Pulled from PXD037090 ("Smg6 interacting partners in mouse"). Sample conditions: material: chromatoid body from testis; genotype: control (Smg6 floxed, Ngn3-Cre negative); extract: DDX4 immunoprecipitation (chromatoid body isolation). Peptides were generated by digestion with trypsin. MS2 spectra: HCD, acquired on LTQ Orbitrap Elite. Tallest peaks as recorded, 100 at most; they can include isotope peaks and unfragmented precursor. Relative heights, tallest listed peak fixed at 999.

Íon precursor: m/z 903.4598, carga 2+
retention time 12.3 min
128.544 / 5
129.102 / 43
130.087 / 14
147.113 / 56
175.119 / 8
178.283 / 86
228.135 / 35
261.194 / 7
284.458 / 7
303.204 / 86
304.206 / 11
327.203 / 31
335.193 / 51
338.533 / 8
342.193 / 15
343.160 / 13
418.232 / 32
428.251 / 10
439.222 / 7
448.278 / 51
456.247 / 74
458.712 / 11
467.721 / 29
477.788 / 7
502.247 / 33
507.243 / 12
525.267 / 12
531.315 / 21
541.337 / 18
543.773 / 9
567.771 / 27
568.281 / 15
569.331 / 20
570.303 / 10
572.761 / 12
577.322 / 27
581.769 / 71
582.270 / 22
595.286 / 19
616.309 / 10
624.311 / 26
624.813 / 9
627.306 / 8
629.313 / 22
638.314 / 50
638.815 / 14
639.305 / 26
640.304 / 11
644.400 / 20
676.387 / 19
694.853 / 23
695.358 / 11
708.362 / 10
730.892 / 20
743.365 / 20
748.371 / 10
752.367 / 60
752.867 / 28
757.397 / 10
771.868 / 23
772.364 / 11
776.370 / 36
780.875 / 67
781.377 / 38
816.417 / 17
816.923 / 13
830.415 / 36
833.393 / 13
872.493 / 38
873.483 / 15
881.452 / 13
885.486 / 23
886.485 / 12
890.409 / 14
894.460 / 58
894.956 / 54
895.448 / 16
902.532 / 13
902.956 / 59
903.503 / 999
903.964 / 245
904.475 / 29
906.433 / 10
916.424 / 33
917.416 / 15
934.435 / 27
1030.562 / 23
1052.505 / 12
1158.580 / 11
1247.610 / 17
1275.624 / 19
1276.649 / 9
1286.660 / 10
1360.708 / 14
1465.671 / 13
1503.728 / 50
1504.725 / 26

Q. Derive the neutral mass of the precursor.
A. That works out to 1804.905 Da: (m/z − 1.00728) × 2.

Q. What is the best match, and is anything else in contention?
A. VMDRHHGTPMLLDGVK
Probability correct: 99%
Could also be: none

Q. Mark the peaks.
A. {"129.102": "y1-H2O", "130.087": "y1-NH3", "147.113": "y1", "303.204": "y3", "304.206": "y3+i", "418.232": "y4", "458.712": "b8-H2O(2+)", "467.721": "b8(2+)", "502.247": "b4", "507.243": "b9-H2O(2+)", "531.315": "y5", "572.761": "b10-H2O(2+)", "581.769": "b10(2+)", "582.270": "b10(2+)+i", "638.314": "b11(2+)", "638.815": "b11(2+)+i", "639.305": "b5", "640.304": "b5+i", "644.400": "y6", "694.853": "b12(2+)", "695.358": "b12(2+)+i", "730.892": "y13(2+)", "743.365": "b13-H2O(2+)", "748.371": "a6", "752.367": "b13(2+)", "752.867": "b13(2+)+i", "771.868": "b14-H2O(2+)", "772.364": "b14-H2O(2+)+i", "776.370": "b6", "780.875": "b14(2+)", "781.377": "b14(2+)+i", "830.415": "b15(2+)", "833.393": "b7", "872.493": "y8", "894.460": "parent-H2O(2+)", "894.956": "parent-H2O(2+)+i", "916.424": "b8-H2O", "917.416": "b8-NH3", "934.435": "b8", "1030.562": "y10", "1247.610": "a11", "1275.624": "b11", "1286.660": "y12-H2O", "1503.728": "b13", "1504.725": "b13+i"}

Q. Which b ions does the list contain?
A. b4, b5, b6, b7, b8, b10, b11, b12, b13, b14 and b15.

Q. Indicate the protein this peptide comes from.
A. Adipose-secreted signaling protein (Adissp, Q9D1K7), residues 140 to 155.

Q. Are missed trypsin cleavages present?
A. Yes: after R4 (1 in all).